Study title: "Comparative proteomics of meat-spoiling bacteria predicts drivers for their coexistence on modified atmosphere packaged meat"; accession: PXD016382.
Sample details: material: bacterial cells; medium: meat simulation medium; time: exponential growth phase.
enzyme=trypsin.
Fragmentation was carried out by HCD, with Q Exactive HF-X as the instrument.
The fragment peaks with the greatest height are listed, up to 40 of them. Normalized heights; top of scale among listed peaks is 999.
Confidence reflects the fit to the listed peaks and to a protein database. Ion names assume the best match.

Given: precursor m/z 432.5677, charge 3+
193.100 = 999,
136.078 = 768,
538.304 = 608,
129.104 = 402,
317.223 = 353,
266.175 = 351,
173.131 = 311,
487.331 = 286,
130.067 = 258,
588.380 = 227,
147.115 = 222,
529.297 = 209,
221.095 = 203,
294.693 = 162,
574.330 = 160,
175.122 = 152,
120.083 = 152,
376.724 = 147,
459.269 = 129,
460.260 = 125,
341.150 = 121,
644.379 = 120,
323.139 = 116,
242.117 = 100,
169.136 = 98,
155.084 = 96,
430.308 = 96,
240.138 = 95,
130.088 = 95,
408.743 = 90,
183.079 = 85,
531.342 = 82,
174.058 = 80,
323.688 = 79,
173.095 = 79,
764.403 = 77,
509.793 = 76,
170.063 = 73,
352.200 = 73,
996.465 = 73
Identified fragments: 175.122 y1 | 531.342 y4 | 266.175 y4^2+ | 323.688 y5^2+ | 352.200 y6^2+ | 408.743 y7^2+ | 459.269 y8^2+ | 509.793 y9^2+ | 538.304 y10^2+ | 221.095 b2 | 529.297 y10-H2O^2+ | 193.100 a2 | 136.078 immonium Y
Best candidate: GYGTTLGN(deam)SLRR, very high
PTMs: deamidation on N8 | Matched intensity: 48% | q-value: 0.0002 | Order taken from the database: G1-Y2, S9-R11